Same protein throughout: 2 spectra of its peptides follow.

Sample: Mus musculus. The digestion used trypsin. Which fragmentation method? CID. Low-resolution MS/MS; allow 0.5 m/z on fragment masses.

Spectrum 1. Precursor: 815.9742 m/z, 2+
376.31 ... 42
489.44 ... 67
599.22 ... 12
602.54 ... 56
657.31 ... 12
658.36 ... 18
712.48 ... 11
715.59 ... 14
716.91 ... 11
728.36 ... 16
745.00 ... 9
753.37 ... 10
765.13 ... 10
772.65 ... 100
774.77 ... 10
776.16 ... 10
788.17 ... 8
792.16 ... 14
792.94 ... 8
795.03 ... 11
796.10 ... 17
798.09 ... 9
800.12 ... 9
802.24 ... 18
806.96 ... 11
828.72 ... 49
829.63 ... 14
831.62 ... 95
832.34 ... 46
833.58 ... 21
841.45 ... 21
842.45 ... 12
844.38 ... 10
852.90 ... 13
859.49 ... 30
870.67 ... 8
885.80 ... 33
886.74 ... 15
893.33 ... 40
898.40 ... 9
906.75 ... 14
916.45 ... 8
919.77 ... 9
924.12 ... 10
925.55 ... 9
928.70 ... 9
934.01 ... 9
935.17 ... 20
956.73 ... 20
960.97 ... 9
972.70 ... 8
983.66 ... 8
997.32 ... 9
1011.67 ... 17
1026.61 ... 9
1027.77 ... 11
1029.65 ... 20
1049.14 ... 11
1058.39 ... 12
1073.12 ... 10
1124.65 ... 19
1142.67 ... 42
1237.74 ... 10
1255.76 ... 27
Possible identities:
1. ESVC[Carbamidomethyl]QAALGLILK[TMT6plex] [very strong, 99%]
Annotation:
376.31 ... 42 = y1
489.44 ... 67 = y2
599.22 ... 12 = none
602.54 ... 56 = y3
657.31 ... 12 = b6-H2O
658.36 ... 18 = b6-NH3
712.48 ... 11 = none
715.59 ... 14 = y4
716.91 ... 11 = none
728.36 ... 16 = b7-H2O
745.00 ... 9 = none
753.37 ... 10 = none
765.13 ... 10 = none
772.65 ... 100 = y5
774.77 ... 10 = none
776.16 ... 10 = none
788.17 ... 8 = none
792.16 ... 14 = none
792.94 ... 8 = none
795.03 ... 11 = none
796.10 ... 17 = none
798.09 ... 9 = none
800.12 ... 9 = none
802.24 ... 18 = none
806.96 ... 11 = precursor-H2O²⁺
828.72 ... 49 = none
829.63 ... 14 = none
831.62 ... 95 = none
832.34 ... 46 = none
833.58 ... 21 = none
841.45 ... 21 = b8-H2O
842.45 ... 12 = none
844.38 ... 10 = none
852.90 ... 13 = none
859.49 ... 30 = b8
870.67 ... 8 = none
885.80 ... 33 = y6
886.74 ... 15 = y6 isotope
893.33 ... 40 = none
898.40 ... 9 = b9-H2O
906.75 ... 14 = none
916.45 ... 8 = b9
919.77 ... 9 = none
924.12 ... 10 = none
925.55 ... 9 = none
928.70 ... 9 = none
934.01 ... 9 = none
935.17 ... 20 = none
956.73 ... 20 = y7
960.97 ... 9 = none
972.70 ... 8 = none
983.66 ... 8 = none
997.32 ... 9 = none
1011.67 ... 17 = b10-H2O
1026.61 ... 9 = none
1027.77 ... 11 = y8
1029.65 ... 20 = b10
1049.14 ... 11 = none
1058.39 ... 12 = none
1073.12 ... 10 = none
1124.65 ... 19 = b11-H2O
1142.67 ... 42 = b11
1237.74 ... 10 = b12-H2O
1255.76 ... 27 = b12

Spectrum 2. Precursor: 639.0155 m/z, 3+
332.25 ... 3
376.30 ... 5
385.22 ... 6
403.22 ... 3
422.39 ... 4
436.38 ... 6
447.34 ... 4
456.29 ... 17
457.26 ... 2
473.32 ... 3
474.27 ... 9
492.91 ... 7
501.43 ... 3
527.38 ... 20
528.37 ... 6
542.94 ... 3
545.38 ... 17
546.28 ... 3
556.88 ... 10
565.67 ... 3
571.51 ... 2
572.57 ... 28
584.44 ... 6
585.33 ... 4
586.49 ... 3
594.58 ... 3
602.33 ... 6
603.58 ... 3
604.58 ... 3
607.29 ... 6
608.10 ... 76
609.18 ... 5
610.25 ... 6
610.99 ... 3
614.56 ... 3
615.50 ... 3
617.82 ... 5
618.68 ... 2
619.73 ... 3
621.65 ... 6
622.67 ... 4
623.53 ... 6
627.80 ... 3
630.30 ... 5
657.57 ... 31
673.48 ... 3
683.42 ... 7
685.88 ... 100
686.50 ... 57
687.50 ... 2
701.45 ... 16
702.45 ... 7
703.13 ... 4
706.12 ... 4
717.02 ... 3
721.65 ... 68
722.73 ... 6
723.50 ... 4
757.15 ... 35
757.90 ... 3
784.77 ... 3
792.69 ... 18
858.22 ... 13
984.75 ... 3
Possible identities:
1. SIMAAAGVPVVEGYHGK[TMT6plex] [very strong, 99%]
Annotation:
332.25 ... 3 = b3
376.30 ... 5 = y1
385.22 ... 6 = none
403.22 ... 3 = b4
422.39 ... 4 = none
436.38 ... 6 = none
447.34 ... 4 = none
456.29 ... 17 = b5-H2O
457.26 ... 2 = b5-H2O isotope
473.32 ... 3 = none
474.27 ... 9 = b5
492.91 ... 7 = none
501.43 ... 3 = none
527.38 ... 20 = b6-H2O
528.37 ... 6 = b6-H2O isotope
542.94 ... 3 = none
545.38 ... 17 = b6
546.28 ... 3 = b6 isotope
556.88 ... 10 = none
565.67 ... 3 = none
571.51 ... 2 = none
572.57 ... 28 = y15³⁺
584.44 ... 6 = none
585.33 ... 4 = none
586.49 ... 3 = none
594.58 ... 3 = none
602.33 ... 6 = b7
603.58 ... 3 = none
604.58 ... 3 = none
607.29 ... 6 = none
608.10 ... 76 = y9²⁺
609.18 ... 5 = none
610.25 ... 6 = none
610.99 ... 3 = none
614.56 ... 3 = none
615.50 ... 3 = none
617.82 ... 5 = none
618.68 ... 2 = none
619.73 ... 3 = none
621.65 ... 6 = none
622.67 ... 4 = none
623.53 ... 6 = none
627.80 ... 3 = none
630.30 ... 5 = none
657.57 ... 31 = y10²⁺
673.48 ... 3 = none
683.42 ... 7 = none
685.88 ... 100 = y11²⁺
686.50 ... 57 = none
687.50 ... 2 = none
701.45 ... 16 = b8
702.45 ... 7 = b8 isotope
703.13 ... 4 = none
706.12 ... 4 = none
717.02 ... 3 = none
721.65 ... 68 = y12²⁺
722.73 ... 6 = none
723.50 ... 4 = none
757.15 ... 35 = y13²⁺
757.90 ... 3 = none
784.77 ... 3 = none
792.69 ... 18 = y14²⁺
858.22 ... 13 = y15²⁺
984.75 ... 3 = none

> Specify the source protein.
Methylcrotonoyl-CoA carboxylase subunit alpha, mitochondrial (Mccc1, Q99MR8).

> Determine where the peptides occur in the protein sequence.
SIMAAAGVPVVEGYHGK (164-180), ESVCQAALGLILK (502-514).

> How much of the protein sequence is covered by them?
That is 30 of 717 residues, so 4%.